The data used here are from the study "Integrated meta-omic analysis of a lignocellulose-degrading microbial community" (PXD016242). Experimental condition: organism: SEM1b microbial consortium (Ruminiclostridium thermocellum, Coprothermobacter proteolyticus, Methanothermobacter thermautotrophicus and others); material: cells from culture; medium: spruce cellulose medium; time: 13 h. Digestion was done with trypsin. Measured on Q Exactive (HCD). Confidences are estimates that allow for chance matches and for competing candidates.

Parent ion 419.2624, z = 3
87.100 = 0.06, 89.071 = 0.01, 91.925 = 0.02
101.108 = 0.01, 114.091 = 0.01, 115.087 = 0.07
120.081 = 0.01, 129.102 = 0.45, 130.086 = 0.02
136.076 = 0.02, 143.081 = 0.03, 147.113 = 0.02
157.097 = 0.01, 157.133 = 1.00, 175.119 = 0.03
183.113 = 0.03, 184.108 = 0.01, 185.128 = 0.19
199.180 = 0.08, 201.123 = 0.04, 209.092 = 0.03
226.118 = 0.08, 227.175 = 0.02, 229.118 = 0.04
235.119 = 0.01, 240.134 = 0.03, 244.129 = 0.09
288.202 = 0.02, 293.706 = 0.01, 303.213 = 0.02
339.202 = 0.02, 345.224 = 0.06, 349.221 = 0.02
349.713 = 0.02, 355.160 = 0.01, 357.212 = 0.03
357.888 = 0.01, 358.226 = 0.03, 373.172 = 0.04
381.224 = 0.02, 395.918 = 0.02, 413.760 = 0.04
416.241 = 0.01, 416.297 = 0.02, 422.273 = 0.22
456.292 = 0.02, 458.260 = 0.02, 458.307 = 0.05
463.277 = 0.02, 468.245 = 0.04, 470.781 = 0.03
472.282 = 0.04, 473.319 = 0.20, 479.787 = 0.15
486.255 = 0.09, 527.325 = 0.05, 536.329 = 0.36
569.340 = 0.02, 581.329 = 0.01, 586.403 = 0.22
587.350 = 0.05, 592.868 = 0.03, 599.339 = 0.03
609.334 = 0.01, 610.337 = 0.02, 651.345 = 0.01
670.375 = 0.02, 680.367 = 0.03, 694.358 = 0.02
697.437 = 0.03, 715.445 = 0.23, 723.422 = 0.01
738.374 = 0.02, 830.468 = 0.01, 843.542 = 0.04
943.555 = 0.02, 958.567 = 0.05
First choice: AILDKEIGLRK
Confidence: near certain
Monoisotopic mass: 1254.7660 Da | Error: -0.5 ppm | Share of listed intensity explained: 79% | Cleavages seen: 10 of 10 | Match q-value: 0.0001 | Protein's organism: Coprothermobacter proteolyticus | Order not fixed by the main ion series: none
Peak labels: [(101.11, "imm. K"), (129.10, "y1-H2O"), (130.09, "y1-NH3"), (147.11, "y1"), (157.13, "a2"), (185.13, "b2"), (199.18, "IL-CO internal"), (201.12, "LD-CO internal"), (227.18, "IL internal"), (229.12, "LD internal"), (244.13, "DK internal"), (293.71, "y5++"), (303.21, "y2"), (349.22, "y6-H2O++"), (349.71, "y6-NH3++"), (355.16, "DKE-H2O internal"), (357.21, "LDK internal"), (357.89, "y9+++"), (358.23, "y6++"), (373.17, "DKE internal"), (413.76, "y7-NH3++"), (416.30, "y3"), (422.27, "y7++"), (456.29, "y4-NH3"), (470.78, "y8-H2O++"), (473.32, "y4"), (479.79, "y8++"), (486.26, "LDKE internal"), (527.33, "y9-H2O++"), (536.33, "y9++"), (586.40, "y5"), (592.87, "y10++"), (670.38, "b6"), (697.44, "y6-H2O"), (715.45, "y6"), (843.54, "y7"), (958.57, "y8")]